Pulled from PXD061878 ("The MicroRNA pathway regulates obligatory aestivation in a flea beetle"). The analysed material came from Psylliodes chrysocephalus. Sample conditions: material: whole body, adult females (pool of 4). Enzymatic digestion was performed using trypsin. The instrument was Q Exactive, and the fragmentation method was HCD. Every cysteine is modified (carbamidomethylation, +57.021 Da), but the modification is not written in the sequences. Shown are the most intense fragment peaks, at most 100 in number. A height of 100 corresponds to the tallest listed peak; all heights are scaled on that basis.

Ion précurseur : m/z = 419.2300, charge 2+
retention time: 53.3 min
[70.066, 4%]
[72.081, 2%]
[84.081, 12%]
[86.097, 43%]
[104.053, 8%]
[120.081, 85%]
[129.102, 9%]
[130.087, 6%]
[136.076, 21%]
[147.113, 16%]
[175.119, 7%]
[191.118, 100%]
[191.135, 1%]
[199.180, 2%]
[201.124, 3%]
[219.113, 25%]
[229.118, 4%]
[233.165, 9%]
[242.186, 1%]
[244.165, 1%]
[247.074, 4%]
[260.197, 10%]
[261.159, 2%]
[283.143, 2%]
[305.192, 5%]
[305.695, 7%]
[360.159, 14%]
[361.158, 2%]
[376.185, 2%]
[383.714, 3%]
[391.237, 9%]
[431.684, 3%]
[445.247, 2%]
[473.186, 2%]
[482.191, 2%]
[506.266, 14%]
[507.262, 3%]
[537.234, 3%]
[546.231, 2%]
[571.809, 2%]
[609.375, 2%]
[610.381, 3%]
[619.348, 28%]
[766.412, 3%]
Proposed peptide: AFLDMLK
Chance of being right: 99%
Other possibilities: none
Formula: C39H64N8O10S
Theoretical neutral mass: 836.4466 Da
Backbone bonds with an ion: 6 of 6
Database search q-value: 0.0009
From protein: Prostaglandin reductase 1 (PSYICH_LOCUS10898, A0A9P0D6N1)
Order not shown by the fragments: none
Interpreted peaks:
84.081 → imm. K-NH3
86.097 → imm. L/I
104.053 → imm. M
120.081 → imm. F
129.102 → y1-H2O
130.087 → y1-NH3
147.113 → y1
191.118 → a2
201.124 → internal-LD-CO
219.113 → b2
229.118 → internal-LD
233.165 → internal-FL-CO
242.186 → y2-H2O
247.074 → internal-DM
260.197 → y2
261.159 → internal-FL
360.159 → internal-LDM
376.185 → internal-FLD
383.714 → y6^2
391.237 → y3
506.266 → y4
619.348 → y5
766.412 → y6